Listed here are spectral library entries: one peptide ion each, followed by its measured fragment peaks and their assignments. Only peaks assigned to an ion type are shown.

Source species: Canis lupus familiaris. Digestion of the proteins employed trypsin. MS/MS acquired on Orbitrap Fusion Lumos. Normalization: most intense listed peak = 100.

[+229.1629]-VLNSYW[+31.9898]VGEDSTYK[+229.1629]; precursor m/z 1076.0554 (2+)
230.170=100 "whole tag", 301.244=44 "a1", 329.238=64 "b1", 376.276=24 "y1", 442.322=37 "b2", 528.372=5 "a3",
539.340=21 "y2", 556.366=26 "b3", 615.401=8 "a4", 643.398=21 "b4", 727.420=43 "y4", 778.467=11 "a5",
806.461=11 "b5", 842.447=10 "y5", 996.534=17 "a6", 1024.532=36 "b6", 1028.510=37 "y7", 1067.055=9 "precursor-18^2",
1095.602=8 "a7", 1123.602=14 "b7", 1127.582=10 "y8", 1328.619=14 "y9-17", 1424.689=13 "b10", 1709.787=9 "y12",
1822.870=10 "y13"
Reliability: 90%

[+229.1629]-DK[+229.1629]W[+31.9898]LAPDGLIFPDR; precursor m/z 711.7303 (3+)
120.081=20 "imm(F)", 158.092=12 "y1-17", 175.119=71 "y1", 213.087=22 "int. PD", 230.170=68 "whole tag", 270.107=17 "int. PDG",
370.173=36 "y3-17", 387.200=15 "y3", 460.767=48 "b3^2", 517.244=22 "y4-17", 517.308=50 "b4^2", 552.827=87 "b5^2",
658.867=61 "b7^2", 687.377=64 "b8^2", 800.464=20 "b10^2", 817.458=100 "y7", 894.990=17 "y13^2", 1029.539=60 "y9",
1033.608=18 "b4", 1100.574=17 "y10", 1414.705=22 "y12-17", 1486.835=33 "b9"
Reliability: 90%

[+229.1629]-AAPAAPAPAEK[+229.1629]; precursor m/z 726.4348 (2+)
141.102=5 "int. AP-28", 169.097=12 "int. AP", 230.170=71 "whole tag", 240.134=16 "int. APA", 273.213=29 "a1", 298.140=4 "int. PAE",
301.208=74 "b1", 311.172=4 "int. APAA", 337.187=7 "int. PAAP", 344.250=32 "a2", 372.245=77 "b2", 376.276=41 "y1",
408.224=5 "int. PAAPA", 466.230=4 "int. PAPAE", 469.298=6 "b3", 487.308=2 "y2-18", 505.319=14 "y2", 512.340=16 "a4",
540.336=40 "b4", 540.817=2 "y9^2", 576.356=6 "y3", 583.378=21 "a5", 611.372=48 "b5", 655.399=2 "y4-18",
673.410=100 "y4", 708.426=3 "b6", 744.447=10 "y5", 751.468=5 "a7", 779.462=13 "b7", 841.500=80 "y6",
912.536=19 "y7", 983.574=10 "y8", 1080.626=42 "y9", 1151.664=9 "y10"
Reliability: 99%